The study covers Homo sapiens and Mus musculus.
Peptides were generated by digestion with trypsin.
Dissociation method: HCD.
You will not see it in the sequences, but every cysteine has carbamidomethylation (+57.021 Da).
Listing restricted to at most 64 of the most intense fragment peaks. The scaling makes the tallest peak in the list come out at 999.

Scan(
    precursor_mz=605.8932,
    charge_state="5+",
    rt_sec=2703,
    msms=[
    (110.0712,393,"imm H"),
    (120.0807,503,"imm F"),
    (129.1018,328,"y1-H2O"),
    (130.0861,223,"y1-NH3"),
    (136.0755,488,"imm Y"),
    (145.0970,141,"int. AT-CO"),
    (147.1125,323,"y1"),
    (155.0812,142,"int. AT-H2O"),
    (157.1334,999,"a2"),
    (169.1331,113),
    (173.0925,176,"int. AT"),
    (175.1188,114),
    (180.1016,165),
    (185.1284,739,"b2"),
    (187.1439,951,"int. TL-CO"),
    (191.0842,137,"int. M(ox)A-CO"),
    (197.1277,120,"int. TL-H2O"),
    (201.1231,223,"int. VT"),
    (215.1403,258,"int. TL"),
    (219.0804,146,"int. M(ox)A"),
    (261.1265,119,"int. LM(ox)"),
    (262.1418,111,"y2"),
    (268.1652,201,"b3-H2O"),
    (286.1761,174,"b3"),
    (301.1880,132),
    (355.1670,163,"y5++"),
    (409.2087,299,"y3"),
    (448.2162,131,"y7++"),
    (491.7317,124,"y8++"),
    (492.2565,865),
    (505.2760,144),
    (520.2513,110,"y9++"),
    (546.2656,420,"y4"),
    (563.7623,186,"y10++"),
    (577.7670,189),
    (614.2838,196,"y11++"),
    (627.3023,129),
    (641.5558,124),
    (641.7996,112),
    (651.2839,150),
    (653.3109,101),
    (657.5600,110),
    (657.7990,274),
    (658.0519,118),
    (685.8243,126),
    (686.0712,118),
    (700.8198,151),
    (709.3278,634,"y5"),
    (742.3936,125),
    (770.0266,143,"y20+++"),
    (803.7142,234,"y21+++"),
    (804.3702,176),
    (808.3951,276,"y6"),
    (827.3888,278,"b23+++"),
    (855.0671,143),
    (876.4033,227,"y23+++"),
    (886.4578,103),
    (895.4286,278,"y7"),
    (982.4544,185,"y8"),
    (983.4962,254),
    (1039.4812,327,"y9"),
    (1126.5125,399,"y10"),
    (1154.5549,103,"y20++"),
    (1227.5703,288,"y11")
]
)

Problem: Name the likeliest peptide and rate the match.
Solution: LATLM(ox)ATEEGRPHFEVTSGSSVYHFDK
Estimated confidence: 0.99

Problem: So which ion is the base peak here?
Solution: m/z 157.1334 is due to a2, that is, the first 2 residues (LA), charge 1+, minus CO.

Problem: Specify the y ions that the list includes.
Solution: y1, y2, y3, y4, y5, y6, y7, y8, y9, y10, y11, y20, y21 and y23.

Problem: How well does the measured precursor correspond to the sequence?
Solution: The theoretical m/z is 605.8930, which gives an error of +0.3 ppm.

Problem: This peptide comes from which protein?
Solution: Histone-lysine N-methyltransferase SETD7 (Setd7, Q8VHL1, Mus musculus), residues 169 to 195.